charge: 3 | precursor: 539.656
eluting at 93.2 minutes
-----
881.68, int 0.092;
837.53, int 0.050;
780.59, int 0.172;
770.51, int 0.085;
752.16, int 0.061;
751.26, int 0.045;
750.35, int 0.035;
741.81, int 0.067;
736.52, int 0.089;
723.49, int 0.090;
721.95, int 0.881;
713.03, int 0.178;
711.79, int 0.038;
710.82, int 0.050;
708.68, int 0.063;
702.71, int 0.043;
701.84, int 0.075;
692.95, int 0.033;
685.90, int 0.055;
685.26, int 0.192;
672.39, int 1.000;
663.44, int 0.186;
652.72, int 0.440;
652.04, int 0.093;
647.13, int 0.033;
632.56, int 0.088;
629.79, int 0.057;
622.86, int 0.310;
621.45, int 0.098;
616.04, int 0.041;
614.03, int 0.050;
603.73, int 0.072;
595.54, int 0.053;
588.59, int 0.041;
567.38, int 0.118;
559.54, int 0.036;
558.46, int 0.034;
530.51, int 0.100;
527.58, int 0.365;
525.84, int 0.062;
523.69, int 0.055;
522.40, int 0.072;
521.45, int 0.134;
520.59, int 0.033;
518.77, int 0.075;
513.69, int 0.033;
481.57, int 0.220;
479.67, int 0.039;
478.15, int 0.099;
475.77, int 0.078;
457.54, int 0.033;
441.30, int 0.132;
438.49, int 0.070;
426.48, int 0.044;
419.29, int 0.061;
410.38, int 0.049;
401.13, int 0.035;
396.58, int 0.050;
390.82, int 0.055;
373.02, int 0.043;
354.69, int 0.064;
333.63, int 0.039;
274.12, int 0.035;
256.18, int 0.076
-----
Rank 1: SSVVNK[Label:13C(6)15N(2)]LTGGVEGLLK[Label:13C(6)15N(2)]
How sure: high
Could also be: none close
Chemical formula: C58[13C]12H125N15[15N]4O23
Theoretical neutral mass: 1615.9480 Da
Cleavages seen: 7 of 15
Precursor neutral mass: 1615.946 Da
Residues the ladder does not order: N5-L7, G10-V11, E12-K16
Fragment ions:
567.38 → y5
723.49 → y7 +GV
780.59 → y8 +G
390.82 → y8++
881.68 → y9 +T
441.30 → y9++
622.86 → y12++ +NK[Label:13C(6)15N(2)]L
672.39 → y13++ +V
721.95 → y14++ +V
274.12 → b3 +SSV
736.52 → b7
837.53 → b8 +T
419.29 → b8++
525.84 → b11++ +GGV
663.44 → y13-H2O++
713.03 → y14-H2O++
256.18 → b3-H2O

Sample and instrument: The material is from Staphylococcus aureus subsp. aureus str. Newman. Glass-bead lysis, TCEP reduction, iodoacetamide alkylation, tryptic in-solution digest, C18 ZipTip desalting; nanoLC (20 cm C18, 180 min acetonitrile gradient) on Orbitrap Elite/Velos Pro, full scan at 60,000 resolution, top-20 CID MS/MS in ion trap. Protease used: trypsin. Fragmentation | CID. MS2 resolution: low (0.5 m/z tolerance).